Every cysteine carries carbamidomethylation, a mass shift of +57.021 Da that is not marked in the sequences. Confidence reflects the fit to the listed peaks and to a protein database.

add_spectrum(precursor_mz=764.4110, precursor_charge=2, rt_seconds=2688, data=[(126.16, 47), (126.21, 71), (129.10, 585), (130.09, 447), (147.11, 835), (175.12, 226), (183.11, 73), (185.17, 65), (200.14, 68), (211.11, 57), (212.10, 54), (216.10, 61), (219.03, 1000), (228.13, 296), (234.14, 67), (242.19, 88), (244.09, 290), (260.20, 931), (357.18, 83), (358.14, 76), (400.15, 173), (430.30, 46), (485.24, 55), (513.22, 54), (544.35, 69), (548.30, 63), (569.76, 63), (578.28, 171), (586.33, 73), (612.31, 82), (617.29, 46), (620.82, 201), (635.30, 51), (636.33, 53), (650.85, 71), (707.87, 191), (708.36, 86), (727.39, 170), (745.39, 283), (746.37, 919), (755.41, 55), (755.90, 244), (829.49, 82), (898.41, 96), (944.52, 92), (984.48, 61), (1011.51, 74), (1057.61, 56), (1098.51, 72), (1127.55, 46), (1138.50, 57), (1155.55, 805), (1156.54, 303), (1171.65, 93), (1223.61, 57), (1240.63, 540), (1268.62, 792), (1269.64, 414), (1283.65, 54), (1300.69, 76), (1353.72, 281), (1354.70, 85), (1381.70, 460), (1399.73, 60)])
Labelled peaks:
* 147.11 = y1
* 260.20 = y2
* 430.30 = y4
* 544.35 = y5
* 829.49 = y7
* 944.52 = y8
* 1057.61 = y9
* 1171.65 = y10
* 586.33 = y10++
* 1300.69 = y11
* 650.85 = y11++
* 707.87 = y12++
* 228.13 = b2
* 357.18 = b3
* 984.48 = b8
* 1098.51 = b9
* 1155.55 = b10
* 578.28 = b10++
* 1268.62 = b11
* 1381.70 = b12
* 129.10 = y1-H2O
* 130.09 = y1-NH3
* 242.19 = y2-H2O
* 1283.65 = y11-NH3
* 211.11 = b2-NH3
* 1138.50 = b10-NH3
* 569.76 = b10-NH3++
* 200.14 = a2
* 1127.55 = a10
* 1240.63 = a11
* 1353.72 = a12
* 755.41 = precursor-H2O++
* 755.90 = precursor-NH3++
* 216.10 = internal NE-CO
* 244.09 = internal NE
* 358.14 = internal NEN
Peptide call: LNENLDRENGILK
Conf.: 0.99
Modifications: none
Theoretical neutral mass: 1526.8053 Da
Matched intensity: 63%
Bonds covered: 11 of 12
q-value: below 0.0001
Species: Drosophila melanogaster
Residues the ladder does not order: R7-E8

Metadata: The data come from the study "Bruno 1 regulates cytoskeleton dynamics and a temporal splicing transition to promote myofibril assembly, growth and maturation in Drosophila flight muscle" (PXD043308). Species of origin: Drosophila melanogaster. Sample details: material: flight muscle. Proteolysis was carried out with trypsin. These are HCD spectra acquired on Q Exactive HF.